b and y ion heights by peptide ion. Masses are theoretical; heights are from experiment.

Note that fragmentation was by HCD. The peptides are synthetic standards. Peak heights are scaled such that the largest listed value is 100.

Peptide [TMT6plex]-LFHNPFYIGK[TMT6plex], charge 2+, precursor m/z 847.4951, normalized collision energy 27
953.57=100 (y6)
741.42=64 (b4)
433.30=41 (y2)
490.32=40 (b2)
627.38=35 (b3)
343.25=31 (b1)
1067.61=22 (y7)
376.28=21 (y1)
546.38=17 (y3)
1204.67=16 (y8)
709.44=13 (y4)
1351.74=13 (y9)
1261.69=11 (b8)
1148.61=9 (b7)
1318.71=9 (b9)

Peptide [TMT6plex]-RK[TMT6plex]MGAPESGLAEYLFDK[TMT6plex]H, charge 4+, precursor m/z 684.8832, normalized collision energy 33
843.47=100 (b12²⁺)
156.08=68 (y1)
775.43=44 (y4)
513.33=40 (y2)
778.95=38 (b11²⁺)
562.65=35 (b12³⁺)
686.89=35 (b9²⁺)
743.43=34 (b10²⁺)
925.01=31 (b13²⁺)
628.36=29 (y3)
388.22=24 (y4²⁺)
519.64=22 (b11³⁺)
861.15=22 (b17³⁺)
257.17=19 (y2²⁺)
458.26=15 (b9³⁺)
888.51=15 (y5)
495.96=13 (b10³⁺)
981.55=13 (b14²⁺)
444.76=10 (y5²⁺)
314.68=9 (y3²⁺)
526.29=9 (y6²⁺)
617.01=9 (b13³⁺)
1112.60=9 (b16²⁺)
614.87=7 (b7²⁺)
658.38=6 (b8²⁺)
1051.58=6 (y6)
501.82=4 (b5²⁺)
654.70=4 (b14³⁺)
1055.08=3 (b15²⁺)
1002.63=1 (b5)

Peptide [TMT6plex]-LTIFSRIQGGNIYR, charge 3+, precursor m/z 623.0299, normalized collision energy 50
175.12=100 (y1)
444.30=89 (b2)
343.25=59 (b1)
557.39=43 (b3)
338.18=17 (y2)
679.35=17 (y6)
704.45=16 (b4)
807.41=13 (y7)
920.49=11 (y8)
451.27=6 (y3)
474.30=6 (b6²⁺)
622.33=6 (y5)
791.49=6 (b5)
651.89=4 (b10²⁺)
565.31=3 (y4)
708.91=3 (b11²⁺)

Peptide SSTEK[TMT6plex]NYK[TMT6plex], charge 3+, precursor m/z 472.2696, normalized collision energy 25
376.28=100 (y1)
653.38=50 (y3)
505.82=48 (y4²⁺)
539.34=42 (y2)
570.34=35 (y5²⁺)
620.87=33 (y6²⁺)
175.07=14 (b2)
381.71=10 (b5²⁺)
520.27=9 (b7²⁺)
762.42=7 (b5)
438.73=4 (b6²⁺)
327.19=3 (y3²⁺)
405.16=3 (b4)
876.46=3 (b6)

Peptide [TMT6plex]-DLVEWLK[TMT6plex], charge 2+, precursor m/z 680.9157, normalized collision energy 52
345.20=100 (b1)
458.28=34 (b2)
557.35=15 (b3)
376.28=14 (y1)
686.39=10 (b4)
489.36=5 (y2)
675.44=1 (y3)

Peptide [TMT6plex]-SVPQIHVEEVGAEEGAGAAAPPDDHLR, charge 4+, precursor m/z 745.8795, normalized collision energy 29
849.42=100 (y7)
738.41=63 (b12²⁺)
802.93=52 (b13²⁺)
702.89=50 (b11²⁺)
425.21=42 (y7²⁺)
674.38=37 (b10²⁺)
624.84=32 (b9²⁺)
895.96=29 (b15²⁺)
920.46=25 (y8)
752.37=23 (y6)
991.50=21 (y9)
867.45=17 (b14²⁺)
425.26=14 (y3)
959.99=14 (b17²⁺)
446.27=13 (b6²⁺)
540.29=11 (y4)
560.32=11 (b8²⁺)
754.47=10 (b5)
1119.55=9 (y11)
376.69=8 (y6²⁺)
495.80=8 (b7²⁺)
931.48=8 (b16²⁺)
416.27=6 (b2)
753.35=6 (y15²⁺)
891.52=6 (b6)
995.51=6 (b18²⁺)
175.12=5 (y1)
641.38=5 (b4)
655.32=5 (y5)
990.59=4 (b7)
1031.03=4 (b19²⁺)
1062.53=4 (y10)
1248.68=3 (b9)
288.20=2 (y2)
460.73=2 (y8²⁺)
1247.61=2 (y13)
1347.75=2 (b10)
317.20=1 (b1)
328.16=1 (y5²⁺)
1066.54=1 (b20²⁺)
1190.59=1 (y12)

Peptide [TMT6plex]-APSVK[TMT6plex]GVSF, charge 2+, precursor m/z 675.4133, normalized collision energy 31
1049.62=100 (y8)
301.21=73 (b1)
549.36=49 (b7²⁺)
592.87=30 (b8²⁺)
525.31=21 (y8²⁺)
471.31=17 (b5²⁺)
766.47=15 (y5)
499.82=14 (b6²⁺)
584.36=9 (b4)
952.57=6 (y7)
865.53=5 (y6)
485.29=4 (b3)
941.62=3 (b5)
253.12=2 (y2)
398.26=2 (b2)
166.09=1 (y1)

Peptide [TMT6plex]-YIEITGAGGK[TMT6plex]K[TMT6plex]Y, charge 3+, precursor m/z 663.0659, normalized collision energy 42
635.36=100 (b3)
393.23=80 (b1)
506.32=41 (b2)
1239.75=29 (y8)
748.44=28 (b4)
539.34=24 (y2)
620.38=21 (y8²⁺)
1010.64=20 (y5)
1138.70=20 (y7)
906.51=19 (b6)
849.49=15 (b5)
797.98=13 (y11²⁺)
676.92=12 (y9²⁺)
977.55=12 (b7)
569.85=10 (y7²⁺)
741.44=10 (y10²⁺)
541.34=9 (y6²⁺)
1352.83=8 (y9)
505.82=7 (y5²⁺)
182.08=6 (y1)
724.93=6 (b10²⁺)
1034.57=6 (b8)
953.62=5 (y4)
1091.59=5 (b9)
896.60=4 (y3)
1481.87=4 (y10)

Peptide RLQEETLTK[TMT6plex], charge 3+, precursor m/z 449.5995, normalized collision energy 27
477.32=100 (y2)
376.28=41 (y1)
757.38=38 (b6)
656.34=25 (b5)
527.29=19 (b4)
590.41=17 (y3)
398.25=11 (b3)
239.17=9 (y2²⁺)
870.47=9 (b7)
691.46=8 (y4)
379.20=7 (b6²⁺)
295.71=4 (y3²⁺)
270.19=3 (b2)
486.26=3 (b8²⁺)